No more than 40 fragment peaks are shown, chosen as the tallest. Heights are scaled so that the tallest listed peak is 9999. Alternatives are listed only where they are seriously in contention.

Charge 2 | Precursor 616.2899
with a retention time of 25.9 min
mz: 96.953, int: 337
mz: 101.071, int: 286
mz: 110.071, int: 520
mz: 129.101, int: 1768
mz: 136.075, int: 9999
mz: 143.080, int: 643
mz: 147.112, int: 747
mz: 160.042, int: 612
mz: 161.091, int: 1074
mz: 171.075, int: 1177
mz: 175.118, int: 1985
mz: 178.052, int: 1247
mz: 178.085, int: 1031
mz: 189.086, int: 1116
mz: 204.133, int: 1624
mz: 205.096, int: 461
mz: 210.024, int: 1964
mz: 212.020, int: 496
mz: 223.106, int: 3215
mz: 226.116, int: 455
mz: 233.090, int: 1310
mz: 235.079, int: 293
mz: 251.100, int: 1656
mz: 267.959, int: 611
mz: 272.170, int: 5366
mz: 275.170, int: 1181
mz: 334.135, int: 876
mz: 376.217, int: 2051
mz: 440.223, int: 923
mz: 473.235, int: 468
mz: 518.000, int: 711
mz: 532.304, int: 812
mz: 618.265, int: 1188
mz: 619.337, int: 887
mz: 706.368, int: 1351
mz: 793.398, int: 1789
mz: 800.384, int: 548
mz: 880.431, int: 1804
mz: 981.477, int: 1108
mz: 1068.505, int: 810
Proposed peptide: YSTSSSSGVTAGK [confident]
Modified residues: none
Precursor error: -6.1 ppm
Explained intensity: 64%
Backbone bonds with an ion: 11 of 12
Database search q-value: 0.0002
Marked peaks: y1-H2O (129.10), imm. Y (136.08), y1 (147.11), internal-ST-CO (161.09), internal-ST-H2O (171.08), internal-ST (189.09), y2 (204.13), a2 (223.11), b2-H2O (233.09), b2 (251.10), y3 (275.17), b3-H2O (334.14), y4 (376.22), y6 (532.30), y7 (619.34), y8 (706.37), y9 (793.40), y10 (880.43), y11 (981.48), y12 (1068.51)

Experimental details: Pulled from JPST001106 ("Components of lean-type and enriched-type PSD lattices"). The study purifies postsynaptic density lattices from rat forebrain synaptic plasma membranes using different octylglucoside detergent concentrations, giving enriched-type and lean-type preparations. Shotgun proteomics of detergent-soluble and insoluble fractions identifies a minimum essential cytoskeleton, tubulin-based, and associated non-essential proteins. The sample: organism: Rattus norvegicus. Protease: trypsin. Precursors were fragmented using HCD; instrument: Q Exactive.